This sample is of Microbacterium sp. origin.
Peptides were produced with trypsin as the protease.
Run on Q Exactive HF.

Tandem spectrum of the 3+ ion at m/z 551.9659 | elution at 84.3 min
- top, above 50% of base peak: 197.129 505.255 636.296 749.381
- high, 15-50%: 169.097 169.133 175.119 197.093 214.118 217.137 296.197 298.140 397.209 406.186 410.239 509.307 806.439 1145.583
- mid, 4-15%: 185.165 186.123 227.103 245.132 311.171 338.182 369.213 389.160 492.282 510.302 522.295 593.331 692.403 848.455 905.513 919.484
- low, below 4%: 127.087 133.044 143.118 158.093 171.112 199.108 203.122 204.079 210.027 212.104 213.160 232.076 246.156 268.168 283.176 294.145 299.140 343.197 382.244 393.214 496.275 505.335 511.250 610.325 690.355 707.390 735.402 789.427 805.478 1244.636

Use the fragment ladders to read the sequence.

Precursor: m/z 551.9659; charge: 3+; neutral mass: 1652.876 Da.

Beginning at water plus a proton (19.018), read the y ions from the C-terminus:
y1 175.119: +156.101 = R
y2 246.156: +71.037 = A
y3 406.186: +160.030 = C(+57.02)
y4 505.255: +99.069 = V
y5 636.296: +131.041 = M
y6 749.381: +113.085 = L/I
y7 848.455: +99.074 = V
y8 919.484: +71.029 = A
y10 1145.583: +226.099 = a gap that could be E + P
Step from the final y ion to the whole peptide (MH+): 508.30 = an unresolved gap

b ions read from the N-terminal end; the starting point is a proton (1.007):
b2 214.118: +213.111 = a gap that could be G + R, or N + V
b3 311.171: +97.053 = P
b4 410.239: +99.068 = V
b5 509.307: +99.068 = V
b7 735.402: +226.095 = a gap that could be E + P
b8 806.439: +71.037 = A
b9 905.513: +99.074 = V

What the steps support is [213.111]PVV[226.095]AVLMVC[+57.0215]AR; they leave the rest open. Any L could be I.

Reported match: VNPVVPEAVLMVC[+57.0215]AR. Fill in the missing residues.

- VN: calculated 213.111, observed 213.111
- PE: calculated 226.095, observed 226.095
Whole peptide: calculated 1652.874 Da, measured 1652.876.

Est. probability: 99%
Peak annotations: 175.119 (y1), 246.156 (y2), 406.186 (y3), 505.255 (y4), 636.296 (y5), 749.381 (y6), 848.455 (y7), 919.484 (y8), 1145.583 (y10), 214.118 (b2), 311.171 (b3), 410.239 (b4), 509.307 (b5), 735.402 (b7), 806.439 (b8), 905.513 (b9), 158.093 (y1-NH3), 389.160 (y3-NH3), 197.093 (b2-NH3), 294.145 (b3-NH3), 393.214 (b4-NH3), 492.282 (b5-NH3), 186.123 (a2), 283.176 (a3), 382.244 (a4), 143.118 (internal-AV-CO), 169.133 (internal-PV-CO), 171.112 (internal-AV), 185.165 (internal-VL-CO), 197.129 (internal-PV), 199.108 (internal-PE-CO), 204.079 (internal-C[+57.0215]A-CO), 212.104 (internal-NP), 213.160 (internal-VL), 217.137 (internal-LM-CO), 227.103 (internal-PE), 232.076 (internal-C[+57.0215]A), 245.132 (internal-LM), 296.197 (internal-PVV), 298.140 (internal-PEA), 397.209 (internal-VPEA), 522.295 (internal-PVVPE), 593.331 (internal-PVVPEA), 133.044 (imm C(cam))